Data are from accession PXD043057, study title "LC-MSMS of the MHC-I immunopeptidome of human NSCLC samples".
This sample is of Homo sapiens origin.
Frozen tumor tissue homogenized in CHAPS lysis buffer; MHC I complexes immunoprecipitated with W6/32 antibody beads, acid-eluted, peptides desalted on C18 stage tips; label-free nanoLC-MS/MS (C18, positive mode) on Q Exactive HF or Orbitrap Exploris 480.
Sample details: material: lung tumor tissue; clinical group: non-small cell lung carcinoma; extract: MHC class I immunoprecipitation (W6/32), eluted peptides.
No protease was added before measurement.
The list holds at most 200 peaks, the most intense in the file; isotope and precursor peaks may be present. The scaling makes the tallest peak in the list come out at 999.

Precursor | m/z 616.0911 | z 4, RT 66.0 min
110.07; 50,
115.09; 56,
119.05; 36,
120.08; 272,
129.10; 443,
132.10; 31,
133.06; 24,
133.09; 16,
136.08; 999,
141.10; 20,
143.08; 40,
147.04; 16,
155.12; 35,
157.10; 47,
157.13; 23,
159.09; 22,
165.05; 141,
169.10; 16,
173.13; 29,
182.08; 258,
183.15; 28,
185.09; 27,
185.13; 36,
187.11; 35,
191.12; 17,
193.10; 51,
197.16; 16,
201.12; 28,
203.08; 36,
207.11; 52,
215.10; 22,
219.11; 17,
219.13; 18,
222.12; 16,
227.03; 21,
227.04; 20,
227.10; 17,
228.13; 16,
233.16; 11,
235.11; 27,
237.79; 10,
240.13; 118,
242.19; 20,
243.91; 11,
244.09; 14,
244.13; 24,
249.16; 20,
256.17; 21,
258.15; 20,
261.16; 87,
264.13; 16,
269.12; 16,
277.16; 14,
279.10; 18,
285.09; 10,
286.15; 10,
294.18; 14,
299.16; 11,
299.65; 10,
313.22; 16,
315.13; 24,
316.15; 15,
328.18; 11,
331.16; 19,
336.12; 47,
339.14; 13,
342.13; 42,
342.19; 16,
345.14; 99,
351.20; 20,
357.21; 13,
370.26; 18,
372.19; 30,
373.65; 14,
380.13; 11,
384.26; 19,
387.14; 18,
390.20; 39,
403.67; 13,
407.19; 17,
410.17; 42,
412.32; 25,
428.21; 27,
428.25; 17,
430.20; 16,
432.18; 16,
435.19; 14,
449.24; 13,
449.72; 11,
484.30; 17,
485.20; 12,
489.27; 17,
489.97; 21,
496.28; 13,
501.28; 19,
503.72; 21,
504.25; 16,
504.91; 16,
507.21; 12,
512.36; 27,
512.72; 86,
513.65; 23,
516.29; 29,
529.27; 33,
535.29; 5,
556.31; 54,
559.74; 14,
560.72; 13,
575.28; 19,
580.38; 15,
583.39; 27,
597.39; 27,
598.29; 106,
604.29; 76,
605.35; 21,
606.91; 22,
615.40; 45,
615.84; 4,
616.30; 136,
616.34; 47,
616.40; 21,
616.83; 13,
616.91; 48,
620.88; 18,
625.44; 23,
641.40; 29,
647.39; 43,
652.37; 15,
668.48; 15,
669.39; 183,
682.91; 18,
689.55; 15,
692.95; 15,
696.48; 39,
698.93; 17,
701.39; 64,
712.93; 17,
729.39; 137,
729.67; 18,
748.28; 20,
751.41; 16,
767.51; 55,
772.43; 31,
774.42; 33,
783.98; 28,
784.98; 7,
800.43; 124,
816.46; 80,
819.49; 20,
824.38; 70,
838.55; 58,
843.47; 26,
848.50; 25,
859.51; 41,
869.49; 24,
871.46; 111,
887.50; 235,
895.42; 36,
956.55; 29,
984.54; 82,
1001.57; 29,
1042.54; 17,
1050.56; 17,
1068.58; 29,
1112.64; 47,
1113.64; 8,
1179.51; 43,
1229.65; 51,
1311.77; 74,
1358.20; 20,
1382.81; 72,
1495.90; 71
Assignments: 133.06 = y1 +N; 261.16 = y2 +K; 390.20 = y3 +E; 489.27 = y4 +V; 604.29 = y5 +D; 824.38 = y7 +GY; 895.42 = y8 +A; 286.15 = b2 +ER; 430.20 = b4 +SG; 529.27 = b5 +V; 729.39 = b7 +SL; 800.43 = b8 +A; 871.46 = b9 +A; 984.54 = b10 +L; 1112.64 = b11 +K; 620.88 = b12 2+ +K; 1311.77 = b13 +A; 712.93 = b14 2+ +L; 1495.90 = b15 +A; 783.98 = b16 2+ +A; 819.49 = b17 2+ +A; 244.13 = y2-NH3; 372.19 = y3-H2O; 269.12 = b2-NH3; 598.29 = b6-H2O; 299.65 = b6-H2O 2+; 647.39 = b13-H2O 2+; 501.28 = a5; 701.39 = a7; 772.43 = a8; 843.47 = a9; 956.55 = a10; 256.17 = int. LAA; 336.12 = int. GYD; 357.21 = int. VEK; 384.26 = int. AALK; 435.19 = int. GYDV; 507.21 = int. YDVE; 136.08 = Y immonium; 1113.64 = b11 M+1
Interpretation: ERSGVSLAALKKALAAAGYDVEKN (secure)
Modifications: none; Theoretical neutral mass: 2460.3336 Da; Precursor error: +0.7 ppm; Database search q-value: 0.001; Measured neutral mass: 2460.335 Da
Likely interfering peptide: KLADQIFAYY [z=2] - 182.08 = y1; 242.19 = b2; 313.22 = b3; 345.14 = y2; 428.25 = b4; 556.31 = b5; 669.39 = b6; 816.46 = b7; 887.50 = b8; 1050.56 = b9